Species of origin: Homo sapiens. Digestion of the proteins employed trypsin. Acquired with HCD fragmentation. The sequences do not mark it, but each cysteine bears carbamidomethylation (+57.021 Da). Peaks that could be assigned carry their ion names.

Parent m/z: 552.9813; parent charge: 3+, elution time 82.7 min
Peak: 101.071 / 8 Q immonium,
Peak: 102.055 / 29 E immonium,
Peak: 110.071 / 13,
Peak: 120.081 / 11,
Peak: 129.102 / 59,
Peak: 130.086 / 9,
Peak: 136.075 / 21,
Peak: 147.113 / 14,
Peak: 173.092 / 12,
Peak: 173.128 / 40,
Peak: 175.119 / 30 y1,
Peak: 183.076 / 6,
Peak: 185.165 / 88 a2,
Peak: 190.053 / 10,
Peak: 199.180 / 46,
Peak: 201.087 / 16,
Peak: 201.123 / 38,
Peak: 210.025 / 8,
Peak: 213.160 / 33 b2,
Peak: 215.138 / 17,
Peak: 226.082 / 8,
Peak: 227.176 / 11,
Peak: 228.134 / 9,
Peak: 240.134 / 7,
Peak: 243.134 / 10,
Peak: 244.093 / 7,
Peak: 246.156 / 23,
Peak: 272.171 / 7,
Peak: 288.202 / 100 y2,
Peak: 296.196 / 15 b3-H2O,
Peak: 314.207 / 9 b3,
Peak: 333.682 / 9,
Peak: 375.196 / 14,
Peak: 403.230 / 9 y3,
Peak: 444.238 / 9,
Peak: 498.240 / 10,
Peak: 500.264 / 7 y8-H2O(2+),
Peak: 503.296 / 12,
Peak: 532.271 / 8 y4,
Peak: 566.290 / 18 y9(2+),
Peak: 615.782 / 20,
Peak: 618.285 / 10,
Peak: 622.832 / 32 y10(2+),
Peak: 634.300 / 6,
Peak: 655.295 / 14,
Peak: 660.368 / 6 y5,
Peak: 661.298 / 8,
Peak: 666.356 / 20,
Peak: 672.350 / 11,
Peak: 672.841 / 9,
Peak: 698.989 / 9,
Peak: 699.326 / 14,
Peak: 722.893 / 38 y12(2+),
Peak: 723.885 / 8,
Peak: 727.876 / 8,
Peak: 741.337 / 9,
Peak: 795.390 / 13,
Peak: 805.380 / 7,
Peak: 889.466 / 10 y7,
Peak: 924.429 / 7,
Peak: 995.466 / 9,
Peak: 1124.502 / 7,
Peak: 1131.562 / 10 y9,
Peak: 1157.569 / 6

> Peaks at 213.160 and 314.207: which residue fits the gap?
The peaks are 101.047 apart, matching threonine (T) with residue mass 101.048.

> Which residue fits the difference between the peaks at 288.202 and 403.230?
Measured gap 115.028 versus residue mass 115.027: a match to asparagine (N) with deamidation.

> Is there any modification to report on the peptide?
Modified: yes (deamidation on N12).

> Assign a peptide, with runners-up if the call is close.
VLTVINQTQKEN[Deamidated]LR
Confidence: secure, 99%
Other candidates: none in contention

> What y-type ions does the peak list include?
y1, y2, y3, y4, y5, y7, y9, y10 and y12.

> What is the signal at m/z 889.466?
Ion: y7. m/z: 889.466. Corresponds to the last 7 residues (TQKENLR), charge 1+.